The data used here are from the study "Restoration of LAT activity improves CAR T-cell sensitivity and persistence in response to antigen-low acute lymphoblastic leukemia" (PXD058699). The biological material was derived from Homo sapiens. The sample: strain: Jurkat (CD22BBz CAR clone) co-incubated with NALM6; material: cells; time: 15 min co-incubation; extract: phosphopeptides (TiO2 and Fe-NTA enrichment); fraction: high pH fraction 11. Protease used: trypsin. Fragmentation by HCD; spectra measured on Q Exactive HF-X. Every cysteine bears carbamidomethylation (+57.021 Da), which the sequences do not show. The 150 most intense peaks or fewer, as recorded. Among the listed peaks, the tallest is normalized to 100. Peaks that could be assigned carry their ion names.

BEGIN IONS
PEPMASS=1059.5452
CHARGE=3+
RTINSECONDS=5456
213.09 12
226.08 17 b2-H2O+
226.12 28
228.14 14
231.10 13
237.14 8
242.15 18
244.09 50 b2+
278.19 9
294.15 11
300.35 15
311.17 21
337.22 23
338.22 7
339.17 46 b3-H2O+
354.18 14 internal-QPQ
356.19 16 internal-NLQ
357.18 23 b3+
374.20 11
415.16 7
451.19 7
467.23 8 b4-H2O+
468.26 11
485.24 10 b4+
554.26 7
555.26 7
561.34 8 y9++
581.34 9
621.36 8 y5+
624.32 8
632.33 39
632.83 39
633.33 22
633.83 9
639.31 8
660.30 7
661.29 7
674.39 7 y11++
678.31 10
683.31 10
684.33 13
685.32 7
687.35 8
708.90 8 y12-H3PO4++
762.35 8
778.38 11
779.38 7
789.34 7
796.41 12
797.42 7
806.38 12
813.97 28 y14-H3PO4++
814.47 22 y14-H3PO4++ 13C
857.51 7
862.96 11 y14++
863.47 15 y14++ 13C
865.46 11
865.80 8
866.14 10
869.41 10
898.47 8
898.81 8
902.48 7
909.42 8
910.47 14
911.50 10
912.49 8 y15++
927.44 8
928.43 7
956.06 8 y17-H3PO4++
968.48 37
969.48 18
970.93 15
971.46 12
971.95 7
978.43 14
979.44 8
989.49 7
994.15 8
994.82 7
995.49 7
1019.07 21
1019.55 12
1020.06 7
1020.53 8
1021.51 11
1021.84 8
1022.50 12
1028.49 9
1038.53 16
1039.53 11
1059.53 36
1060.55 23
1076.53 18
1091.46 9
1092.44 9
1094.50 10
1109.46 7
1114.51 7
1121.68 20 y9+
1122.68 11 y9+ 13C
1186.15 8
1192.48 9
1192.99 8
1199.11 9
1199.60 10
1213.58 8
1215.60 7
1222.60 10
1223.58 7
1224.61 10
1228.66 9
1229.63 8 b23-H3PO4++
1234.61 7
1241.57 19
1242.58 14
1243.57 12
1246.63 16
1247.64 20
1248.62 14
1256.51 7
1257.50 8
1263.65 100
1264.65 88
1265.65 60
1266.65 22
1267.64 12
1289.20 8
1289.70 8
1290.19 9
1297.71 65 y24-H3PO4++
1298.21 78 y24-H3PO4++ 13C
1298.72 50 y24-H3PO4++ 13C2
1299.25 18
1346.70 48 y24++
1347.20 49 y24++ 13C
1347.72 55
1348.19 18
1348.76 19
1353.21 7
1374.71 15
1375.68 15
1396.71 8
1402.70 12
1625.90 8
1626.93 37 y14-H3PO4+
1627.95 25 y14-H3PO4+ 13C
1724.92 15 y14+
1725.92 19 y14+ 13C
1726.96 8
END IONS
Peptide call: ENLQPQSSGVQGQVPIS(ph)PEPLQR(+6)PEMLK(+4) [0.90]
Formula: C127[13C]6H217[2H]4N38O47PS | Mass error: +4.9 ppm | Share of listed intensity explained: 30% | Source protein: CUE domain-containing protein 2 (CUEDC2, Q9H467) | Species: Homo sapiens | Precursor neutral mass: 3175.614 Da